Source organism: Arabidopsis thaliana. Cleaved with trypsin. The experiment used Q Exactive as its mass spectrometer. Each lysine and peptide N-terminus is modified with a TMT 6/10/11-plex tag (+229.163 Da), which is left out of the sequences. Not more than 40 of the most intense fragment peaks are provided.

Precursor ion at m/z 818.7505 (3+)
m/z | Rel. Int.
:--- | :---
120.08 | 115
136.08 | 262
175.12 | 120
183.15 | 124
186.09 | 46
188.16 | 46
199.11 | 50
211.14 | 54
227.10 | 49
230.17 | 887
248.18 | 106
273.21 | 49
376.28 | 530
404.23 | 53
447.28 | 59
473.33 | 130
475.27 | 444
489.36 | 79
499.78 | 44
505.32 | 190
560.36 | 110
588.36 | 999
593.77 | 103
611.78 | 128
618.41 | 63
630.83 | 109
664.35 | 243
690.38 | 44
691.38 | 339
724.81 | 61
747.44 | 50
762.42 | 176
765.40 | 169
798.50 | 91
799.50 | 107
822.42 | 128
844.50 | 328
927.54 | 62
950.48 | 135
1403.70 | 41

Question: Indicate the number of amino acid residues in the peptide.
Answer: Its length is 18 residues.

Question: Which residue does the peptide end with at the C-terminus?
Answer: K (lysine).

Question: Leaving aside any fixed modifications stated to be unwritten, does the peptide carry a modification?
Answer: No modifications to list.

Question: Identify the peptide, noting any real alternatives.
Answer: GTFETGQEDSTEVPEELK
How sure: 99%

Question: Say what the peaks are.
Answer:
ion	m/z
imm F	120.08
whole tag	230.17
y1	376.28
y2	489.36
y3	618.41
b4	664.35
y4	747.44
b5	765.40
b6	822.42
y5	844.50
b7	950.48

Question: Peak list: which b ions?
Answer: b4, b5, b6 and b7.